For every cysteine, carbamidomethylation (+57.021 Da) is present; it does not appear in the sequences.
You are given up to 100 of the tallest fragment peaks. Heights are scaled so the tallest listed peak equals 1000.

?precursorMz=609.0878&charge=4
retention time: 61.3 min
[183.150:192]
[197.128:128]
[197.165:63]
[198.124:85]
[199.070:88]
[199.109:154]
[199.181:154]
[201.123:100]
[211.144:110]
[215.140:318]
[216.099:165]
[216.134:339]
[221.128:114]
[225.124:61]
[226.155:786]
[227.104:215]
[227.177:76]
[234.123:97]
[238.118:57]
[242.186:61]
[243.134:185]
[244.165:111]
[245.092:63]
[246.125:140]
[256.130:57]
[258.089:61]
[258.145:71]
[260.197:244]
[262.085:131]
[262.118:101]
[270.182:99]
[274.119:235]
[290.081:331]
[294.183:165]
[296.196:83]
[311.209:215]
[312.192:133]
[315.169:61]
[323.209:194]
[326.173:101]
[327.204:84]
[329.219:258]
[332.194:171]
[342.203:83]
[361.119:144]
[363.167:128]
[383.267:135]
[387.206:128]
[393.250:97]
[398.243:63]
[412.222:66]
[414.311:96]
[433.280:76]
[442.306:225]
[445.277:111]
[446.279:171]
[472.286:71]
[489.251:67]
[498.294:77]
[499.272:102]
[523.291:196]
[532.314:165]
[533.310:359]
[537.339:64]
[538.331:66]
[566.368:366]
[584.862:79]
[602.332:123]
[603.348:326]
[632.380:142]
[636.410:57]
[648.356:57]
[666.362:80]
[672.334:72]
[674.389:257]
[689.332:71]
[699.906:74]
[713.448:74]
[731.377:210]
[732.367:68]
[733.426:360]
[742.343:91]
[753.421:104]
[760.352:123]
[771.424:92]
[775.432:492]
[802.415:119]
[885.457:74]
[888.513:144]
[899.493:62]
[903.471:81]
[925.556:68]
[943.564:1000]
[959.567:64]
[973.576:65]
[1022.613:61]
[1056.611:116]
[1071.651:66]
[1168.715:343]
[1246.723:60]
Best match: SKLICEATNFTPKPITVSWLK
Reliability: confident
Alternatives: none
Modifications: only the fixed ones | Calculated monoisotopic mass: 2432.3138 Da | Mass error: +3.4 ppm | Matched intensity: 40% | Neutral mass: 2432.322 Da | Order not shown by the fragments: S1-K2, N9-T11, P14-I15, L20-K21
Fragment annotation: 260.197 y2+ | 446.279 y3+ | 533.310 y4+ | 632.380 y5+ | 733.426 y6+ | 943.564 y8+ | 472.286 y8++ | 1071.651 y9+ | 1168.715 y10+ | 584.862 y10++ | 216.134 b2+ | 329.219 b3+ | 442.306 b4+ | 602.332 b5+ | 731.377 b6+ | 802.415 b7+ | 903.471 b8+ | 242.186 y2-H2O+ | 925.556 y8-H2O+ | 699.906 y12-H2O++ | 198.124 b2-H2O+ | 199.109 b2-NH3+ | 311.209 b3-H2O+ | 312.192 b3-NH3+ | 885.457 b8-H2O+ | 414.311 a4+ | 323.209 internal-PKP | 327.204 internal-TPK | 361.119 internal-CEA | 363.167 internal-TNF | 387.206 internal-LIC | 498.294 internal-PITVS | 537.339 internal-PKPIT | 636.410 internal-PKPITV
Further peaks fit a co-eluting peptide: EIVLTQSPAITAASLGQK (3+), giving 243.134 b2+ | 332.194 y3+ | 342.203 b3+ | 445.277 y4+ | 532.314 y5+ | 603.348 y6+ | 674.389 y7+ | 771.424 b7+ | 775.432 y8+ | 888.513 y9+ | 1056.611 y11+

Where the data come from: Protease used: trypsin. Setup: Q Exactive, HCD.